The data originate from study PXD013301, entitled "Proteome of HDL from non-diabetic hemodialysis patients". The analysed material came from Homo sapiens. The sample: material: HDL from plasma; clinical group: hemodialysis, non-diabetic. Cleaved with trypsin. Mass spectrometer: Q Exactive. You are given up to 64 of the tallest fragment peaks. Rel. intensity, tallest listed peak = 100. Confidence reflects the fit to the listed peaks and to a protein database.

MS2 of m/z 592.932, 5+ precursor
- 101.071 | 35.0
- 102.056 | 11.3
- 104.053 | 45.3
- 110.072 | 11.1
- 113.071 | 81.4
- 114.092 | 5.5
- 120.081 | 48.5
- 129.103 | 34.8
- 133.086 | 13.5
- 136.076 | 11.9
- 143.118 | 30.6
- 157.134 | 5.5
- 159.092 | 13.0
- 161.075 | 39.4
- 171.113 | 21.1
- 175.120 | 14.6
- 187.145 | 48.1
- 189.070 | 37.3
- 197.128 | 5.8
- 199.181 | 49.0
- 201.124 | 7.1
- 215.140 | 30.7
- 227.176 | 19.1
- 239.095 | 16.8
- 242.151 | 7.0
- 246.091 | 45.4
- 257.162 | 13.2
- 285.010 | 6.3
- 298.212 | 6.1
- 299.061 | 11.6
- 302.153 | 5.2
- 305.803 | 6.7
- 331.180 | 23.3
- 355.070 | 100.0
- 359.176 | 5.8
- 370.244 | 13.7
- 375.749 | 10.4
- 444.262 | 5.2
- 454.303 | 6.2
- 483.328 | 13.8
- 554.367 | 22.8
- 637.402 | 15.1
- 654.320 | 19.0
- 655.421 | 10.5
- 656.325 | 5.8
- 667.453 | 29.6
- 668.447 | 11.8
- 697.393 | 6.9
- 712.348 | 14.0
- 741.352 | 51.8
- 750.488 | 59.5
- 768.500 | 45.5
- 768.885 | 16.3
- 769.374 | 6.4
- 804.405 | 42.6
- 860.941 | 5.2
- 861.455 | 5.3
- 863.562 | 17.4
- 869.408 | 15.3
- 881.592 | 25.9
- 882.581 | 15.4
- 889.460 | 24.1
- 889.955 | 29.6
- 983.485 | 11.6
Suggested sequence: (ac)-AKLIALTLLGM(ox)GLALFRNHQSSYQTR
Confidence in the match: likely, 65%
Lower-ranked matches: AK(ac)LIALTLLGM(ox)GLALFRNHQSSYQTR [unlikely, 25%]
Positional isomers that this scan does not fully resolve.
Protein: Serum paraoxonase/arylesterase 1 (PON1, P27169)
Assigned peaks (best match):
741.352 y6
120.081 F immonium
104.053 M immonium
804.405 y13++
101.071 Q immonium
889.955 y15++ 13C
889.460 y15++
654.320 y5
768.885 y12++
869.408 y7
175.120 y1
712.348 y11++
136.076 Y immonium
110.072 H immonium
242.151 b2
298.212 internal-LIA
860.941 y14++